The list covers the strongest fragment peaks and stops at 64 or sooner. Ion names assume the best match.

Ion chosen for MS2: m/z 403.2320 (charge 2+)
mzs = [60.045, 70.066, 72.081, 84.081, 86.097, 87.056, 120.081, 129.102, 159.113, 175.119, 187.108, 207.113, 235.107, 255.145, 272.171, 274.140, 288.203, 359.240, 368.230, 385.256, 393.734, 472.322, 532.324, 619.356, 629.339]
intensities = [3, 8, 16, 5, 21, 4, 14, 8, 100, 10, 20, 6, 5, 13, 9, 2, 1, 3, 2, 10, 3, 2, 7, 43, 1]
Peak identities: y1 +R (175.119); y2 +P (272.171); y3 +L (385.256); y4 +F (532.324); y5 +S (619.356); b2 +SV (187.108); b3 +S (274.140); y2-NH3 (255.145); y3-NH3 (368.230); a1 (60.045); a2 (159.113); internal SF-CO (207.113); internal SF (235.107); imm P (70.066); imm V (72.081); imm L/I (86.097); imm F (120.081)
Proposed sequence: SVSFLPR
Confidence: very strong
Molecular formula: C37H60N10O10 | Observed mass: 804.449 Da

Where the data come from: organism=Mus musculus. The sample: material: nuclear extract; extract: GFP-trap immunoprecipitate. Cleaved with trypsin. Note that the data were acquired on Q Exactive HF-X with HCD fragmentation.